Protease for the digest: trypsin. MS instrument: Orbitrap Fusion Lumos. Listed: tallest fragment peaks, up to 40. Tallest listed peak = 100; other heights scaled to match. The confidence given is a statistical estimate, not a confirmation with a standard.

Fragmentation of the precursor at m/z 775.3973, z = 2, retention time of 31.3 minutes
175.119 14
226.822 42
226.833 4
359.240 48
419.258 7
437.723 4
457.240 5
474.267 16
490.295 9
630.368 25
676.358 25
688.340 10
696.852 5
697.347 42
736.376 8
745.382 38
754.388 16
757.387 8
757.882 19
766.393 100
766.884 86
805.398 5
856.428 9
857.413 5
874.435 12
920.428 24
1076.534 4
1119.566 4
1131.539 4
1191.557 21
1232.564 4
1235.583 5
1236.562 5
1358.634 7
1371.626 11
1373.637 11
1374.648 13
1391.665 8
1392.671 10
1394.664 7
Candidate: (+304.21)-NAADEDRDALR (prob. 0.99)
Monoisotopic mass: 1548.7817 Da
Error: -1.1 ppm
Cleavages seen: 8 of 10
Neutral mass: 1548.780 Da
Stretches of unproven order: A3-D4, A9-L10
Explained peaks: [(766.393, "precursor-H2O^2+"), (766.884, "precursor-NH3^2+"), (359.240, "y3"), (676.358, "b4"), (630.368, "y5"), (920.428, "b6"), (1191.557, "b8"), (474.267, "y4"), (175.119, "y1"), (874.435, "y7"), (688.340, "b10^2+"), (856.428, "y7-H2O"), (490.295, "b2"), (419.258, "b1"), (857.413, "y7-NH3"), (457.240, "y4-NH3"), (805.398, "b5"), (437.723, "y7^2+"), (1076.534, "b7"), (1131.539, "y10")]